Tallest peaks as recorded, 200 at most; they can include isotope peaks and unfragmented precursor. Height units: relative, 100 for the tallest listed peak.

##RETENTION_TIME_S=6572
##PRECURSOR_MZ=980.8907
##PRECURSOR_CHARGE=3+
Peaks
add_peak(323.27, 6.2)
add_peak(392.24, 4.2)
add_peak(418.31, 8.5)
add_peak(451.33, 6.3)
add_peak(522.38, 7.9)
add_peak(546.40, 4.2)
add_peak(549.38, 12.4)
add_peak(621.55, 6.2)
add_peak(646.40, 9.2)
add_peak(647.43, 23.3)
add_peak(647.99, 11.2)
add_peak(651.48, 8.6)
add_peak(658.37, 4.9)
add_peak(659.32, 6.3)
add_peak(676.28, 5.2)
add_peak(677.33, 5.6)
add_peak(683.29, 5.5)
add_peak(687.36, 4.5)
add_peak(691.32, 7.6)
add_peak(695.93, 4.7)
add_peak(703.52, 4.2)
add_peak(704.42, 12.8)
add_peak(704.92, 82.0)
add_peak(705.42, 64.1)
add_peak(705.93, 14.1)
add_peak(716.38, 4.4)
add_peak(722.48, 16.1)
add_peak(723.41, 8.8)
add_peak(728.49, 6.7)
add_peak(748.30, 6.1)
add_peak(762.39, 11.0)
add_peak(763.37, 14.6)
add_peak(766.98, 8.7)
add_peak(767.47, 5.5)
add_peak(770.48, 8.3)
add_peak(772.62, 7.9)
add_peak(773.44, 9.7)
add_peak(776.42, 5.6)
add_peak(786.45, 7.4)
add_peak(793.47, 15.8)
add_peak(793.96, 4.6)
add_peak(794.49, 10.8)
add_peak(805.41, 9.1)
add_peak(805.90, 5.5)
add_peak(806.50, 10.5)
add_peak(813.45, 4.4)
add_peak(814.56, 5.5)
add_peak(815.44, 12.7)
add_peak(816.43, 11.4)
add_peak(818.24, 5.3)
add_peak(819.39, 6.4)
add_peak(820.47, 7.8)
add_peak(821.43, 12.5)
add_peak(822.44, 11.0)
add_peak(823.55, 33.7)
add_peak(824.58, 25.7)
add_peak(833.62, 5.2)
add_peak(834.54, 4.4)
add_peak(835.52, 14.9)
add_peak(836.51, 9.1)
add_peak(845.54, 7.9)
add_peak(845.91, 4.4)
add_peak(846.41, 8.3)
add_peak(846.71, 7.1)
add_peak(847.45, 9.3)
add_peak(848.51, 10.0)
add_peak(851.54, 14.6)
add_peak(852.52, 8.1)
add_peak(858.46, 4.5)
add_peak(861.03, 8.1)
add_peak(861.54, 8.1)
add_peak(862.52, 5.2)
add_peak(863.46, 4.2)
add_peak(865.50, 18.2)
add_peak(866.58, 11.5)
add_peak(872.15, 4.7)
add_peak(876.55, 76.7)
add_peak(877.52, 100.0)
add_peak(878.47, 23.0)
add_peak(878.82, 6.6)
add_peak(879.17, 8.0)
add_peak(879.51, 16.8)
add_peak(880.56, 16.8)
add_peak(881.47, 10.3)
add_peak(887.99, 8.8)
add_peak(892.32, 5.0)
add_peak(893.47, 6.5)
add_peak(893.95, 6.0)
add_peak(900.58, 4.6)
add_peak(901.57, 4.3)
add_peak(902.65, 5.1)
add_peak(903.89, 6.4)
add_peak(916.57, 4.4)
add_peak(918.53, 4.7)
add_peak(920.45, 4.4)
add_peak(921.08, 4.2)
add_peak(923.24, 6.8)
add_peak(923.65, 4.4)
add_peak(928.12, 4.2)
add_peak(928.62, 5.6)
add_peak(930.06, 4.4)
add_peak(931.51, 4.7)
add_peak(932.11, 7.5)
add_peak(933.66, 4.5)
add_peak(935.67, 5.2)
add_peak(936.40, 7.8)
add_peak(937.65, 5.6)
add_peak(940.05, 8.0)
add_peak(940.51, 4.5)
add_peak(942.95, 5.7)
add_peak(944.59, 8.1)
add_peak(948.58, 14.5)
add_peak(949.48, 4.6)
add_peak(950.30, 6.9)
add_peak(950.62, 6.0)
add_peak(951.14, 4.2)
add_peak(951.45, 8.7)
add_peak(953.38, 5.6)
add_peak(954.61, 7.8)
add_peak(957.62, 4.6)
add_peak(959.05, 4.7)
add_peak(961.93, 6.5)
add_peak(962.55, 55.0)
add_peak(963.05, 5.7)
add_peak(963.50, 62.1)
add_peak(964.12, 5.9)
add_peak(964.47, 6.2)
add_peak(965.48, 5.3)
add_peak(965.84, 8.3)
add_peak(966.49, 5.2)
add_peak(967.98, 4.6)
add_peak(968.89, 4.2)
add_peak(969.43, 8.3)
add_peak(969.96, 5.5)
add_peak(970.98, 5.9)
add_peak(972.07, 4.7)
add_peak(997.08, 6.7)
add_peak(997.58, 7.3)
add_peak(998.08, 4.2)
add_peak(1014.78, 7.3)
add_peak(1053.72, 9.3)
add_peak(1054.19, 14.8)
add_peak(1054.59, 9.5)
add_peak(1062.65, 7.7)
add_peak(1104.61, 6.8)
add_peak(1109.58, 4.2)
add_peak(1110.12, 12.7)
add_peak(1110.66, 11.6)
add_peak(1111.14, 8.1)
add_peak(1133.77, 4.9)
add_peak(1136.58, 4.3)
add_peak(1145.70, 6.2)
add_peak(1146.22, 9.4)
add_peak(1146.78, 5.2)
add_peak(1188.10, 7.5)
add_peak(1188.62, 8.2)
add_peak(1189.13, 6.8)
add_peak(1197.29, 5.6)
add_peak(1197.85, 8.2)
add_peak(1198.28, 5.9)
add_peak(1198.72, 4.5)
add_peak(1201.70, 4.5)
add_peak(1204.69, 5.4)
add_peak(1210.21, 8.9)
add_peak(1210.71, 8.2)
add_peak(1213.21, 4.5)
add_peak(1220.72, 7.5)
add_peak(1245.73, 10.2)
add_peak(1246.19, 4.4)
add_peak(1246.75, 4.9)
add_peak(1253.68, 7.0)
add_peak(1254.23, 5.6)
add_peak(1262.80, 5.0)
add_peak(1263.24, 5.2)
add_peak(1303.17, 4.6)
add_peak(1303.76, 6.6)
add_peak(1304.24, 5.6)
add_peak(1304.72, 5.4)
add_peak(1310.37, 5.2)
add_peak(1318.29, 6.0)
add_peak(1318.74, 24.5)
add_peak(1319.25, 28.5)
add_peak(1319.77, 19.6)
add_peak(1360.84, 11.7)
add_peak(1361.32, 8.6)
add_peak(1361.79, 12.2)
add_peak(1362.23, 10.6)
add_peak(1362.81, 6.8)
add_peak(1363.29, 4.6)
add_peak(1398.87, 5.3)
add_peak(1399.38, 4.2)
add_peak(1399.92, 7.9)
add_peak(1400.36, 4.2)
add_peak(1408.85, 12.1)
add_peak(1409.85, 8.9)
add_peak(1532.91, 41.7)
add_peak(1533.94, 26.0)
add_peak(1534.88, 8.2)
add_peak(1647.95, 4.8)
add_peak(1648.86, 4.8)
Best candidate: [iTRAQ8plex]-IQSLK[iTRAQ8plex]DDPSQSANLLAEAK[iTRAQ8plex]
Estimated confidence: 0.99
Also possible: none
Monoisotopic mass: 2939.6696 Da
Precursor mass error: -6.6 ppm
Bonds covered: 13 of 18
Precursor neutral mass: 2939.650 Da
Cleavage: one end was not made by the enzyme
Identified fragments:
  418.31 b1
  451.33 y1
  522.38 y2
  546.40 b2
  647.43 b6^2
  651.48 y3
  704.42 y4-H2O
  704.92 b7^2
  722.48 y4
  723.41 y4 M+1
  766.98 y12^2
  835.52 y5
  836.51 y5 M+1
  861.03 b10^2
  948.58 y6
  949.48 y6 M+1
  1053.72 b14^2
  1062.65 y7
  1110.12 b15^2
  1133.77 y8
  1210.21 b17^2
  1220.72 y9
  1245.73 b18^2
  1408.85 b7
  1409.85 b7 M+1
  1532.91 y12
  1533.94 y12 M+1
  1647.95 y13
  1648.86 y13 M+1

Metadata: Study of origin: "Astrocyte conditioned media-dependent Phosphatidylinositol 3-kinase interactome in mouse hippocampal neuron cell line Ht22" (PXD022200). Species: Mus musculus. Light formalin crosslinking, p85 PI3K immunoprecipitation, urea denaturation, TCEP/4-vinylpyridine, trypsin digest, iTRAQ 8plex, pooled; C18 pH 2 cleanup plus high-pH RP fractions; 260-min nano-LC C18, Orbitrap Fusion SPS-MS3 reporter quantification. Conditions of this sample: strain: Ht22; material: cells; extract: PI3K p85 immunoprecipitate; mixed channels: astrocyte conditioned media x3, cell-free media x3, blocking-peptide negative control. Proteolytic enzyme: trypsin. Spectra from Orbitrap Fusion, fragmentation method CID. MS2 resolution: low (0.5 m/z tolerance).